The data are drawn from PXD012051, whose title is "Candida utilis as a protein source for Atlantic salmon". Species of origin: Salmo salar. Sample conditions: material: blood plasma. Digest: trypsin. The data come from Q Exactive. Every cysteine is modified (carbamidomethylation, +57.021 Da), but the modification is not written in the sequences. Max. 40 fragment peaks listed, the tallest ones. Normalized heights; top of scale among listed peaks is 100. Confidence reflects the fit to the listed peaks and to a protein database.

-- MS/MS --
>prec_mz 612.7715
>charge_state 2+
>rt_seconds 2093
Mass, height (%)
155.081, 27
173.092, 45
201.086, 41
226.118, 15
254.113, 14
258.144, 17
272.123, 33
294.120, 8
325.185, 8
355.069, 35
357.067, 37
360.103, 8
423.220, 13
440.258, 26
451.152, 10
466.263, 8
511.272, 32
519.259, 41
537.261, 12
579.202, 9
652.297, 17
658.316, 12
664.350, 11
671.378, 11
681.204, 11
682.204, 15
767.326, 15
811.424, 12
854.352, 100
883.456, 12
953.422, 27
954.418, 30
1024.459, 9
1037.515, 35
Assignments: 423.22 = y3; 537.26 = y4; 652.30 = y5; 767.33 = y6; 854.35 = y7; 953.42 = y8; 1024.46 = y9; 201.09 = b2; 272.12 = b3; 258.14 = y2-18; 519.26 = y4-18; 254.11 = b3-18; 173.09 = a2; 954.42 = y8 M+1
Top candidate: EAAVSDDNFEK, probability 0.99
Modifications: none; Elemental formula: C51H77N13O22; Calculated mass: 1223.5306 Da; Error: -1.8 ppm; Backbone bonds with an ion: 7 of 10; Taxon: Salmo salar; Measured neutral mass: 1223.528 Da; Termini: one end was not made by the enzyme